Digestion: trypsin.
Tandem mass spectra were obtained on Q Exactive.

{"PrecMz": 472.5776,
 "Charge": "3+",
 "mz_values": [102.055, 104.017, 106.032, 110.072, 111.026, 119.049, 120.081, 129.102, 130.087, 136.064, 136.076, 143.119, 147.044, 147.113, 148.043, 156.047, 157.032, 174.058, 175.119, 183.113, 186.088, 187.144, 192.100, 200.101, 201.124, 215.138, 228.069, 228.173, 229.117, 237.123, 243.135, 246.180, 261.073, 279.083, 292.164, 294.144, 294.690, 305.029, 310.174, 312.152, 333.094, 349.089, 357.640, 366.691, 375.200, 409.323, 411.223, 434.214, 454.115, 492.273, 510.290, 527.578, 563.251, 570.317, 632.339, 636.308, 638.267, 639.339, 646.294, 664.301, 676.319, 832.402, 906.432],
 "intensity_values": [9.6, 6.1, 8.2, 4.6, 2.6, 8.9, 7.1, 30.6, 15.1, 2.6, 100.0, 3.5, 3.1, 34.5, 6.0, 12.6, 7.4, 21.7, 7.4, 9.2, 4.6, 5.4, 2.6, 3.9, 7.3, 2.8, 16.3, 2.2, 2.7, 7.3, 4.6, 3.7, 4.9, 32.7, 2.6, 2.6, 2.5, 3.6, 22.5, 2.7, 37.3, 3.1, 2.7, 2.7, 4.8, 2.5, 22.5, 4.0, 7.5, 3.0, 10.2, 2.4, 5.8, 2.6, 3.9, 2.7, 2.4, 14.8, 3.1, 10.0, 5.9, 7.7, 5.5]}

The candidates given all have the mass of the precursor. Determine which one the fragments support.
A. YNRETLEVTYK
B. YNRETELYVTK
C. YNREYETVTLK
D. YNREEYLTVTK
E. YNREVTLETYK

Pick A, YNRETLEVTYK. Compare the matched b and y ions: 9 for A, 6 for B, 3 for C, 3 for D and 5 for E.

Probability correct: 99%
Fragment ions:
immonium E: 102.06
y1-H2O: 129.10
y1-NH3: 130.09
immonium Y: 136.08
y1: 147.11
int(VT-H2O): 183.11
int(TL-CO): 187.14
int(VT): 201.12
int(TL): 215.14
int(EV): 229.12
int(LE): 243.14
y2-H2O: 292.16
y2: 310.17
y3: 411.22
b3: 434.21
y4-H2O: 492.27
y4: 510.29
b4: 563.25
a5: 636.31
y5: 639.34
b5-H2O: 646.29
b5: 664.30
b7: 906.43